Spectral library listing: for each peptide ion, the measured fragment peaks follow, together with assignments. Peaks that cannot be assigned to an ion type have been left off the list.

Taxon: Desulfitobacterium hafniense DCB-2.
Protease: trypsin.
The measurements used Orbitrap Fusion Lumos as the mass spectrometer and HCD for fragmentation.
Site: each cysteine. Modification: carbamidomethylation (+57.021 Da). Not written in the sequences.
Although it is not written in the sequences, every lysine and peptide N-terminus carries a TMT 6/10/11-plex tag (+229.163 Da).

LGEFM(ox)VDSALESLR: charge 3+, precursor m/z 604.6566
120.082 : 33% = F immonium
158.094 : 8% = y1-NH3
173.130 : 5% = SL-CO internal
175.120 : 23% = y1
185.057 : 4% = DS-H2O internal
201.125 : 3% = SL internal
203.068 : 4% = DS internal
215.104 : 3% = VD internal
215.141 : 3% = LE-CO internal
230.172 : 24% = tag ion
243.136 : 4% = LE internal
256.095 : 8% = DSA-H2O internal
271.179 : 6% = y2-NH3
274.106 : 3% = DSA internal
288.205 : 3% = y2
295.113 : 2% = FM(ox) internal
312.158 : 3% = LES-H2O internal
315.262 : 5% = a1
330.169 : 2% = LES internal
343.257 : 8% = b1
358.212 : 5% = y3-NH3
375.238 : 17% = y3
400.279 : 11% = b2
486.270 : 3% = y4-H2O
501.328 : 14% = a3
504.282 : 22% = y4
529.323 : 89% = b3
617.366 : 28% = y5
648.397 : 22% = a4
658.382 : 9% = b4-H2O
676.392 : 100% = b4
688.404 : 15% = y6
757.425 : 3% = y7-H2O
759.430 : 11% = b5-CH4SO
775.436 : 46% = y7
823.428 : 30% = b5
858.499 : 3% = b6-CH4SO
872.456 : 8% = y8-H2O
890.464 : 42% = y8
971.521 : 4% = y9-H2O
972.524 : 4% = y9-H2O 13C
989.533 : 19% = y9
ID confidence: very strong

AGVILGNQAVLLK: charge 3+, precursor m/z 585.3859
101.072 : 4% = Q immonium
143.119 : 2% = LG-CO internal
171.114 : 4% = LG internal
172.073 : 10% = GN internal
172.109 : 2% = QA-CO internal
185.166 : 4% = VI-CO internal
199.182 : 3% = IL-CO internal
200.104 : 3% = QA internal
213.161 : 2% = VI internal
227.177 : 1% = IL internal
230.172 : 18% = tag ion
243.111 : 7% = NQ internal
273.215 : 1% = a1
284.199 : 1% = ILG internal
285.158 : 9% = LGN internal
299.174 : 1% = QAV internal
300.132 : 6% = GNQ internal
301.210 : 3% = b1
314.148 : 2% = NQA internal
358.232 : 7% = b2
371.170 : 2% = GNQA internal
376.279 : 57% = y1
413.217 : 3% = LGNQ internal
429.306 : 10% = a3
457.301 : 48% = b3
489.364 : 61% = y2
542.391 : 6% = a4
570.386 : 100% = b4
602.449 : 59% = y3
655.476 : 3% = a5
683.471 : 44% = b5
701.518 : 29% = y4
740.493 : 31% = b6
772.555 : 12% = y5
826.541 : 3% = a7
854.536 : 18% = b7
954.601 : 1% = a8
965.569 : 1% = b8-NH3
982.596 : 6% = b8
1025.637 : 1% = a9
1036.607 : 3% = b9-NH3
1053.633 : 6% = b9
1152.702 : 1% = b10
ID confidence: very strong

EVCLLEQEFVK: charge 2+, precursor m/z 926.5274
120.082 : 8% = F immonium
133.044 : 3% = C(cam) immonium
230.172 : 100% = tag ion
240.099 : 7% = EQ-H2O internal
243.136 : 3% = LE internal
246.129 : 8% = CL-CO internal
258.110 : 8% = EQ internal
260.108 : 7% = VC internal
274.124 : 9% = CL internal
277.120 : 2% = EF internal
331.220 : 38% = a1
359.216 : 83% = b1
359.252 : 3% = y1-NH3
369.143 : 5% = EQE-H2O internal
371.195 : 3% = LEQ internal
373.193 : 6% = VCL internal
376.279 : 60% = y1
387.154 : 3% = EQE internal
387.209 : 8% = CLL internal
405.180 : 3% = QEF internal
430.290 : 19% = a2
458.285 : 45% = b2
475.348 : 28% = y2
486.277 : 2% = VCLL internal
500.239 : 2% = LEQE internal
516.252 : 4% = CLLE internal
590.322 : 28% = a3
618.317 : 89% = b3
622.418 : 31% = y3
703.407 : 30% = a4
731.402 : 74% = b4
733.450 : 5% = y4-H2O
751.461 : 19% = y4
816.491 : 9% = a5
844.487 : 55% = b5
861.512 : 3% = y5-H2O
862.495 : 11% = y5-NH3
879.521 : 18% = y5
917.521 : 2% = parent-H2O 2+
945.534 : 8% = a6
955.520 : 2% = b6-H2O
973.530 : 53% = b6
990.555 : 18% = y6-H2O
1008.564 : 19% = y6
1073.594 : 6% = a7
1083.581 : 2% = b7-H2O
1101.590 : 28% = b7
1121.649 : 19% = y7
1202.638 : 8% = a8
1212.623 : 3% = b8-H2O
1213.605 : 2% = b8-NH3
1230.633 : 31% = b8
1234.734 : 8% = y8
1349.708 : 5% = a9
1377.705 : 14% = b9
1394.765 : 10% = y9
1476.774 : 4% = b10
1493.831 : 6% = y10
ID confidence: very strong

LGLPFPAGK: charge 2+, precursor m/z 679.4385
141.103 : 2% = PA-CO internal
169.098 : 2% = PA internal
217.135 : 9% = PF-CO internal
226.120 : 2% = PAG internal
230.171 : 64% = tag ion
245.130 : 7% = PF internal
268.167 : 1% = GLP internal
301.199 : 5% = y4 2+
315.261 : 18% = a1
342.183 : 1% = PFP internal
343.257 : 24% = b1
372.283 : 4% = a2
376.278 : 11% = y1
400.278 : 79% = b2
413.221 : 2% = PFPA internal
433.300 : 21% = y2
470.242 : 1% = PFPAG internal
485.368 : 49% = a3
504.338 : 9% = y3
513.363 : 61% = b3
583.380 : 3% = y4-H2O
601.391 : 100% = y4
610.416 : 5% = b4
729.490 : 14% = a5
748.460 : 18% = y5
757.485 : 18% = b5
845.513 : 84% = y6
897.581 : 2% = a7
925.577 : 4% = b7
958.597 : 6% = y7
982.597 : 2% = b8
1015.620 : 14% = y8
ID confidence: very strong

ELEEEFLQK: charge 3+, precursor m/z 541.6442
101.072 : 2% = Q immonium
102.056 : 9% = E immonium
120.082 : 61% = F immonium
230.172 : 20% = tag ion
231.099 : 1% = EE-CO internal
233.167 : 6% = FL-CO internal
241.084 : 6% = EE-H2O internal
242.152 : 2% = LQ internal
244.160 : 7% = y2-NH3 2+
252.673 : 2% = y2 2+
259.095 : 3% = EE internal
261.162 : 1% = FL internal
309.216 : 1% = y3 2+
331.221 : 4% = a1
359.216 : 17% = b1
359.252 : 1% = y1-NH3
376.279 : 53% = y1
444.306 : 4% = a2
472.301 : 19% = b2
486.328 : 7% = y2-H2O
487.312 : 27% = y2-NH3
504.339 : 77% = y2
573.350 : 6% = a3
600.398 : 2% = y3-NH3
601.345 : 36% = b3
617.424 : 25% = y3
702.394 : 11% = a4
712.378 : 2% = b4-H2O
730.389 : 55% = b4
764.494 : 5% = y4
831.437 : 25% = a5
841.422 : 3% = b5-H2O
859.432 : 100% = b5
978.506 : 13% = a6
988.491 : 2% = b6-H2O
1006.502 : 21% = b6
ID confidence: very strong